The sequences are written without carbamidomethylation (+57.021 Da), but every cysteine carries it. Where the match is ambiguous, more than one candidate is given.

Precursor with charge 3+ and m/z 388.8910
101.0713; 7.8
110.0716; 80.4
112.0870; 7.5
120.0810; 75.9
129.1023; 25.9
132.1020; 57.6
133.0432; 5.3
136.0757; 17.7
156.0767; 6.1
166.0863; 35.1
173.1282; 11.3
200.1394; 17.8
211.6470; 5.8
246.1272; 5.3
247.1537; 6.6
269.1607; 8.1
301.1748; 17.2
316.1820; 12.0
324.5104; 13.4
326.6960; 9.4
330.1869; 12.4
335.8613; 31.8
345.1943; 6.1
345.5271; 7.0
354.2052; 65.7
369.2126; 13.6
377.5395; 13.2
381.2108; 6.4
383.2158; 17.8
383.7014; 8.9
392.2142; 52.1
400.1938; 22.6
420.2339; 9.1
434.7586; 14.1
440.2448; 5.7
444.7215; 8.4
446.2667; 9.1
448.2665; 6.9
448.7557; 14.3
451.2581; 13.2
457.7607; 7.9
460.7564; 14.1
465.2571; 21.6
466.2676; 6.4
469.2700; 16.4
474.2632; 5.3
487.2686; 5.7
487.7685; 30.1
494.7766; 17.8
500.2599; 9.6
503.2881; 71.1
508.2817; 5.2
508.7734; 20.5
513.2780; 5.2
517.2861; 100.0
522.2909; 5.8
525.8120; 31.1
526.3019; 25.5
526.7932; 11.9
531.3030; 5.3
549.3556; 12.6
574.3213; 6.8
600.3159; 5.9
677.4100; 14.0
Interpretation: NLREGGRLHL (prob. 0.99)
Modified residues: none; Molecular formula: C49H85N19O14; Bond coverage: 6 of 9; Protein match: Pleckstrin homology domain-containing family B member 1 (PLEKHB1, Q9UF11); Protein positions: 99-108; Species: Homo sapiens; Stretches of unproven order: R3-E4, G5-R7
Fragment annotation: b9++ 517.2861; imm H 110.0716; y1 132.1020; b7++ 392.2142; y9++ 525.8120; internal REGG 400.1938; b9-NH3++ 508.7734; a2 200.1394; precursor-NH3+++ 383.2158; y8++ 469.2700; b8++ 448.7557; y8-NH3++ 460.7564; y6++ 326.6960; b7-NH3++ 383.7014; y2 269.1607; imm R-NH3 112.0870; b8-NH3++ 440.2448; b4 513.2780; b9-H2O++ 508.2817

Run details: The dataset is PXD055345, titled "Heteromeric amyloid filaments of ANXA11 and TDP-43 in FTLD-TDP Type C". The sample material stems from Homo sapiens. Proteins were proteolysed with chymotrypsin. Which instrument and fragmentation? Q Exactive Plus and HCD.